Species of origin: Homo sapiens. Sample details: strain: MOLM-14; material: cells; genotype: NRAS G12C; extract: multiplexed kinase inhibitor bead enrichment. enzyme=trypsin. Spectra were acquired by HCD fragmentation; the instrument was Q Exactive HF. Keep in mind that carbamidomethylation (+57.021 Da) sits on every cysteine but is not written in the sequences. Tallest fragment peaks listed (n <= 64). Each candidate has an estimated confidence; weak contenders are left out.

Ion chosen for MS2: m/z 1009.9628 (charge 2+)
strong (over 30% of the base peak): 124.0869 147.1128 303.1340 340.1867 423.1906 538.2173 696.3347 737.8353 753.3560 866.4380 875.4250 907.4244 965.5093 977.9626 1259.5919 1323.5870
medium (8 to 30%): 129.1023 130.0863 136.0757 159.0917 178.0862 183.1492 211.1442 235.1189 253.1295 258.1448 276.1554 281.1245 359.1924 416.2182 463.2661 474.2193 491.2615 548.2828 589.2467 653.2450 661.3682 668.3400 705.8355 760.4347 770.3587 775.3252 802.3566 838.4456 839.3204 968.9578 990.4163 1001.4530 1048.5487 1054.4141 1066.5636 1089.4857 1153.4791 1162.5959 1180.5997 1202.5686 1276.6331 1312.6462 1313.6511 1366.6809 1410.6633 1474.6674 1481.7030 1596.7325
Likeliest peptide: [+42.0106]-YPIEHGIITNWDDM[+15.9949]EK
Chance of being right: 80%
Alternative assignments: n/a
Annotated peaks: 129.1023 -> y1-H2O, 130.0863 -> y1-NH3, 136.0757 -> imm. Y, 147.1128 -> y1, 159.0917 -> imm. W, 178.0862 -> a1, 258.1448 -> y2-H2O, 276.1554 -> y2, 303.1340 -> b2, 340.1867 -> internal-PIE, 359.1924 -> y3-CH4SO, 416.2182 -> b3, 423.1906 -> y3, 474.2193 -> y4-CH4SO, 538.2173 -> y4, 589.2467 -> y5-CH4SO, 653.2450 -> y5, 705.8355 -> y12-CH4SO++, 737.8353 -> y12++, 770.3587 -> y13-CH4SO++, 775.3252 -> y6-CH4SO, 802.3566 -> y13++, 839.3204 -> y6, 875.4250 -> y15-CH4SO++, 907.4244 -> y15++, 965.5093 -> b8, 977.9626 -> parent-CH4SO++, 990.4163 -> y8-CH4SO, 1001.4530 -> parent-NH3++, 1048.5487 -> b9-H2O, 1054.4141 -> y8, 1066.5636 -> b9, 1162.5959 -> b10-H2O, 1180.5997 -> b10, 1366.6809 -> b11, 1410.6633 -> y12-CH4SO, 1474.6674 -> y12, 1481.7030 -> b12, 1596.7325 -> b13